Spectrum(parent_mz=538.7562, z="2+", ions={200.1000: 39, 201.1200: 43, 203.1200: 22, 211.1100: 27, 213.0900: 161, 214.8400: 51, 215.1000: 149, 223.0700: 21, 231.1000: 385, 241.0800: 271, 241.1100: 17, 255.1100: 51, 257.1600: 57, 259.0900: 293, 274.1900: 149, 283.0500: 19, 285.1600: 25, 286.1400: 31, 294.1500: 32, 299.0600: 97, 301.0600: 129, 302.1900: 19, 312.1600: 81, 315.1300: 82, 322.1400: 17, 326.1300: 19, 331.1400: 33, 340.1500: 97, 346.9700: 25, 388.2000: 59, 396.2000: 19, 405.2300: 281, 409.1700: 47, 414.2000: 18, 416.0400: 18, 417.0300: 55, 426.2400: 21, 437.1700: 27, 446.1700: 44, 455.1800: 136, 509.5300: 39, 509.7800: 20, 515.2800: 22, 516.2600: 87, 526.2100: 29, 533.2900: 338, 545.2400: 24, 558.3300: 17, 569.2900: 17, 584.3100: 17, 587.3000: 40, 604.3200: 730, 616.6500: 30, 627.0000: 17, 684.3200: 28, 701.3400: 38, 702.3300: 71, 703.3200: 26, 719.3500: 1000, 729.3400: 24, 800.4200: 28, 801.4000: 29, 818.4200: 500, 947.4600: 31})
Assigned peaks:
m/z 274.1900: y2
m/z 405.2300: y3
m/z 533.2900: y4
m/z 604.3200: y5
m/z 719.3500: y6
m/z 818.4200: y7
m/z 947.4600: y8
m/z 259.0900: b2
m/z 257.1600: y2-NH3
m/z 388.2000: y3-NH3
m/z 515.2800: y4-H2O
m/z 516.2600: y4-NH3
m/z 587.3000: y5-NH3
m/z 294.1500: y5-NH3^2+
m/z 701.3400: y6-H2O
m/z 702.3300: y6-NH3
m/z 800.4200: y7-H2O
m/z 801.4000: y7-NH3
m/z 241.0800: b2-H2O
m/z 340.1500: b3-H2O
m/z 455.1800: b4-H2O
m/z 526.2100: b5-H2O
m/z 231.1000: a2
m/z 286.1400: internal-VDA
m/z 315.1300: internal-DAQ
m/z 414.2000: internal-VDAQ
m/z 446.1700: internal-DAQM
Best hit: EEVDAQMVR
Confidence: almost certain
Close rivals: nothing close
PTMs: none; Calculated monoisotopic mass: 1075.4968 Da; Error: +1.0 ppm; Bond coverage: 7 of 8; Taxon: Rattus norvegicus; Neutral mass: 1075.498 Da; Termini: one end was not made by the enzyme

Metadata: The sample was taken from Rattus norvegicus. The digestion used trypsin. Tandem mass spectra were obtained on Q Exactive HF-X.